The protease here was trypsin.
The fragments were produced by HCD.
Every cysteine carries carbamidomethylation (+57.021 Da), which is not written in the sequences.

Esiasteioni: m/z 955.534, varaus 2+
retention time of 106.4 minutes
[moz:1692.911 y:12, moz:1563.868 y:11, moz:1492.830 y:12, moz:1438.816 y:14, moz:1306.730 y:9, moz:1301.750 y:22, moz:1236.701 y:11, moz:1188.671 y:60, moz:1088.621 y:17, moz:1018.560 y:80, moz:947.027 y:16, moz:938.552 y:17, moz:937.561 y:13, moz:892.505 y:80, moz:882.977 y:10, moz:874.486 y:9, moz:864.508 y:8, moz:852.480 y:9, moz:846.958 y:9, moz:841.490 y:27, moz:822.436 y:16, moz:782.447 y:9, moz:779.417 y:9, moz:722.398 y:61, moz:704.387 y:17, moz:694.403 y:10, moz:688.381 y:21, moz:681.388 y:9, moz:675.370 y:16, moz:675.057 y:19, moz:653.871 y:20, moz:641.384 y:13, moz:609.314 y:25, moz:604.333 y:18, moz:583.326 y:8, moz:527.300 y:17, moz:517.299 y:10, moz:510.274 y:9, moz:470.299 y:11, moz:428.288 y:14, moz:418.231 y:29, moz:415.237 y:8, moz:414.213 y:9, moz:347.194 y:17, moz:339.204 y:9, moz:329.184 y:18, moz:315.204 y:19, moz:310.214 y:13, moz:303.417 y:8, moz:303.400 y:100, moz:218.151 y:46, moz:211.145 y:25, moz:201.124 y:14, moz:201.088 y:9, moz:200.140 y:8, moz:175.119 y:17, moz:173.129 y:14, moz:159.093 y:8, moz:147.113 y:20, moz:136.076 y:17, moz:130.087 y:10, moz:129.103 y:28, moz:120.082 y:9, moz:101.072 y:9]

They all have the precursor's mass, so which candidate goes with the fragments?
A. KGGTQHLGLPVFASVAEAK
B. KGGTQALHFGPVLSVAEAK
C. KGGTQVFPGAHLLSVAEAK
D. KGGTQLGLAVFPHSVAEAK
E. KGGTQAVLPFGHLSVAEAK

Best fit: A
Matched b and y ion counts: 24 for A, 14 for B, 14 for C, 14 for D and 15 for E.

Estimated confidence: confident
What each peak is: 892.505 b9, 1018.560 y10, 722.398 b7, 1188.671 y12, 218.151 y2, 418.231 y4, 129.103 y1-H2O, 211.145 internal-LP, 609.314 b6, 1301.750 y13, 688.381 b14-H2O++, 653.871 b13++, 147.113 y1, 604.333 y6, 329.184 y3-H2O, 347.194 y3, 704.387 b7-H2O, 1088.621 b11, 675.370 y7, 947.027 prec-NH3++, 822.436 y8, 201.124 y2-NH3, 1438.816 y14, 310.214 internal-LPV, 1692.911 b17, 1492.830 b15, 1563.868 b16, 517.299 y5, 882.977 y18-NH3++, 130.087 y1-NH3, 694.403 a7, 1306.730 b13, 120.082 immonium F, 874.486 b9-H2O, 779.417 b8, 782.447 b16++, 101.072 immonium Q, 846.958 b17++, 201.088 internal-AE, 200.140 y2-H2O, 415.237 internal-PVFA, 864.508 a9